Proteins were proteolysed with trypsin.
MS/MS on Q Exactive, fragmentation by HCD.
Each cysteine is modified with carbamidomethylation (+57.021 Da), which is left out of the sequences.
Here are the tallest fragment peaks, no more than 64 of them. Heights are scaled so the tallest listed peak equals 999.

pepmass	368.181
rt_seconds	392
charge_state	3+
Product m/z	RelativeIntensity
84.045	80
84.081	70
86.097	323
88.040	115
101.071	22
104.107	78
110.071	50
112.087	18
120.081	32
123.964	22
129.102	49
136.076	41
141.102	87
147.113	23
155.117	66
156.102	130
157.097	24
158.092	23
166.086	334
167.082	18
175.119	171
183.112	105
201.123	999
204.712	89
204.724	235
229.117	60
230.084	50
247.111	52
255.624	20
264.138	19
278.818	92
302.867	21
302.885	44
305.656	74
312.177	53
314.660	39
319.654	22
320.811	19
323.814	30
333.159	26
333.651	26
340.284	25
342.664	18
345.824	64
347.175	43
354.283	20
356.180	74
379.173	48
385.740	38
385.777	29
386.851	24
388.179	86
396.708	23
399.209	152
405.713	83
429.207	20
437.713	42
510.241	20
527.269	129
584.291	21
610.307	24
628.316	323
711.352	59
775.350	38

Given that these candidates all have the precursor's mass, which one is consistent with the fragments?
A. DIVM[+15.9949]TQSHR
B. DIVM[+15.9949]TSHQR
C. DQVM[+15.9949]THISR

A; DIVM[+15.9949]TQSHR.

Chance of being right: 99%
Fragment annotation: 175.119 y1; 312.177 y2; 399.209 y3; 527.269 y4; 264.138 y4²⁺; 628.316 y5; 314.660 y5²⁺; 775.350 y6; 388.179 y6²⁺; 437.713 y7²⁺; 229.117 b2; 158.092 y1-NH3; 510.241 y4-NH3; 255.624 y4-NH3²⁺; 610.307 y5-H2O; 305.656 y5-H2O²⁺; 711.352 y6-CH4SO; 356.180 y6-CH4SO²⁺; 379.173 y6-H2O²⁺; 405.713 y7-CH4SO²⁺; 88.040 a1; 201.123 a2; 247.111 internal VM[+15.9949]; 84.045 imm Q-NH3; 86.097 imm L/I; 101.071 imm Q; 110.071 imm H; 112.087 imm R-NH3